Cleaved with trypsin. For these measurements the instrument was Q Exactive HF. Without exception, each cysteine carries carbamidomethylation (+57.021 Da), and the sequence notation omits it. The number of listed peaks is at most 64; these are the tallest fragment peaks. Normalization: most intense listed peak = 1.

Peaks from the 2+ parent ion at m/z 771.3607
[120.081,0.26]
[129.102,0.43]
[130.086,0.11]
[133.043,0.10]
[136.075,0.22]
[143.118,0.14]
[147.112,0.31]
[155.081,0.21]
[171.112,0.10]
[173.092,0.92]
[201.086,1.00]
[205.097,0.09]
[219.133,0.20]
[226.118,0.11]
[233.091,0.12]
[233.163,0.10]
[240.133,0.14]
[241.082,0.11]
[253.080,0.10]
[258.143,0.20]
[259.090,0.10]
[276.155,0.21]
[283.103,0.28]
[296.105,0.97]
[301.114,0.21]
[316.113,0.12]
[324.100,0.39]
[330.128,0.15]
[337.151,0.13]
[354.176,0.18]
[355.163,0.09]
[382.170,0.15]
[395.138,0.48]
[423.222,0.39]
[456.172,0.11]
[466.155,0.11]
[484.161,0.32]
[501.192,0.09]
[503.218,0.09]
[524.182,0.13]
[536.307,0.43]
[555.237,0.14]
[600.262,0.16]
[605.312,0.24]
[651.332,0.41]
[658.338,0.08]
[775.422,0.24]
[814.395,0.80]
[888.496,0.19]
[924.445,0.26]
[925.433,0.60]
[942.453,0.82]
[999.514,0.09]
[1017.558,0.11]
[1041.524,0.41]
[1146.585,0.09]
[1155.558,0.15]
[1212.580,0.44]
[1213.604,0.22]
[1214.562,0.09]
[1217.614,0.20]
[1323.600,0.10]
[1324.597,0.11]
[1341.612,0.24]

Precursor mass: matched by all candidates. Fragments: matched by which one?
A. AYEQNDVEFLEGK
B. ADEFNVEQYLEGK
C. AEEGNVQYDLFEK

C = AEEGNVQYDLFEK. b and y ions that find a matching peak: 1 for A, 2 for B and 15 for C.

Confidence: confident, 99%
Peak labels: 201.086 -> b2 | 173.092 -> a2 | 942.453 -> y7 | 814.395 -> y6 | 925.433 -> y7-NH3 | 1212.580 -> y10 | 129.102 -> y1-H2O | 536.307 -> y4 | 1041.524 -> y8 | 651.332 -> y5 | 423.222 -> y3 | 484.161 -> b5-NH3 | 147.112 -> y1 | 283.103 -> int EGN-H2O | 924.445 -> y7-H2O | 120.081 -> F immonium | 1341.612 -> y11 | 136.075 -> Y immonium | 276.155 -> y2 | 301.114 -> int EGN | 258.143 -> y2-H2O | 600.262 -> b6 | 1155.558 -> y9 | 330.128 -> b3 | 316.113 -> int EEG | 130.086 -> y1-NH3 | 241.082 -> int EE-H2O | 1324.597 -> y11-NH3 | 259.090 -> int EE | 1323.600 -> y11-H2O | 501.192 -> b5
Probable co-eluting peptide: CYAEELGLKEETV (2+, m/z 770.86): 219.133 -> y2 | 324.100 -> b2 | 395.138 -> b3 | 524.182 -> b4 | 605.312 -> y5 | 888.496 -> y8 | 1146.585 -> y10 | 1217.614 -> y11